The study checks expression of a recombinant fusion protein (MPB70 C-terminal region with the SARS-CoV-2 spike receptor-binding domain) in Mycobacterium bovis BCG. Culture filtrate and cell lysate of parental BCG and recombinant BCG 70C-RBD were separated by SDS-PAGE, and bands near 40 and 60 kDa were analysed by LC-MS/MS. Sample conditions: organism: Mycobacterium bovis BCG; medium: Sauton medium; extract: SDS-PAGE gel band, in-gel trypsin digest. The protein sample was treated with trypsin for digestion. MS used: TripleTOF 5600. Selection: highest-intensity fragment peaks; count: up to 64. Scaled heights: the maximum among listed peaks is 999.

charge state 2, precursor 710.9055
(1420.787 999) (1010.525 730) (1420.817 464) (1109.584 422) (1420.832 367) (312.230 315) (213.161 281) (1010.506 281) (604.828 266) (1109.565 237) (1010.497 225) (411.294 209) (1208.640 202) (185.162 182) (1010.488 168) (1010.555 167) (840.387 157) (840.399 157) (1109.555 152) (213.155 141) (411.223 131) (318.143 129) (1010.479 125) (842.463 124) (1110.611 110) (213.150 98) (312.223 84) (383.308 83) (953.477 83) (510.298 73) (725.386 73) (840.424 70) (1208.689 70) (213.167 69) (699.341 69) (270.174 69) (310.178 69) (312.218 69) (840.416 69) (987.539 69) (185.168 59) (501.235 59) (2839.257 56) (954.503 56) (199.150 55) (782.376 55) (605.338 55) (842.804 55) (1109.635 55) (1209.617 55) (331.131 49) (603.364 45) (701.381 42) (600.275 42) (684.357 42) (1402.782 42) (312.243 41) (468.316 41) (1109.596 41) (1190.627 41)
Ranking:
1) LVVVGLDNTVTYK - 0.99
Molecular formula: C65H109N15O20; Calculated mass: 1419.7973 Da; Precursor mass error: -0.6 ppm; Explained intensity: 31%; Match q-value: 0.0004
Peak identities:
y10	1109.584
b3	312.230
b2	213.161
y9	1010.506
y11²⁺	604.828
b4	411.294
y11	1208.640
a2	185.162
y3	411.223
y8	953.477
y4	510.298
y6	725.386
y2	310.178
y7	840.416
b5	468.316
y11-H2O	1190.627